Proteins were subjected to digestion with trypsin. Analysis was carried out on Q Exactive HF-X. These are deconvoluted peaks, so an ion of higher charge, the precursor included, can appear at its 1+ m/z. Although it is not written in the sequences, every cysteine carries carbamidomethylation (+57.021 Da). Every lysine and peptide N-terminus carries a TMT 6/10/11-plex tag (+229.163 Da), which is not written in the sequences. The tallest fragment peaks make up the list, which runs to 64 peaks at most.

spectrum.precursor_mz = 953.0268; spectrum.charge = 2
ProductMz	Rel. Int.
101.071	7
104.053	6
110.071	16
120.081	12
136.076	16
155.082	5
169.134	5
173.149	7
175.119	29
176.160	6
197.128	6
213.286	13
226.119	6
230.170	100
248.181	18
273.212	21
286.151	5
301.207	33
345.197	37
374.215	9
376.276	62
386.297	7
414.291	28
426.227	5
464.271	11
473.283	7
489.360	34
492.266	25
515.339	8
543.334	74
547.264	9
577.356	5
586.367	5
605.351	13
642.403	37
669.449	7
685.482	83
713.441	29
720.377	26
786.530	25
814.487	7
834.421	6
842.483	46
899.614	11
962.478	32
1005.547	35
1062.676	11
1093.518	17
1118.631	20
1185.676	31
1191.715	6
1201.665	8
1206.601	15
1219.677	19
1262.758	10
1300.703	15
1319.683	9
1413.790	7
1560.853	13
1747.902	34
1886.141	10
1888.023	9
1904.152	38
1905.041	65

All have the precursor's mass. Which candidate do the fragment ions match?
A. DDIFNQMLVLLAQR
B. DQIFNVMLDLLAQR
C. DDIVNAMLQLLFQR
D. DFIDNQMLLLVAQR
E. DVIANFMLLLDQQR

Choice D (DFIDNQMLLLVAQR). b and y ions matched: 10 for A, 4 for B, 3 for C, 17 for D and 3 for E.

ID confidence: 99%
Labelled peaks: 101.071 (imm Q) | 104.053 (imm M) | 120.081 (imm F) | 175.119 (y1) | 230.170 (cleaved tag) | 286.151 (y2-NH3) | 345.197 (b1) | 374.215 (y3) | 464.271 (a2) | 473.283 (y4) | 492.266 (b2) | 577.356 (a3) | 586.367 (y5) | 605.351 (b3) | 720.377 (b4) | 834.421 (b5) | 962.478 (b6) | 1093.518 (b7) | 1185.676 (y10) | 1206.601 (b8) | 1300.703 (y11) | 1319.683 (b9) | 1413.790 (y12) | 1560.853 (y13) | 1905.041 (prec)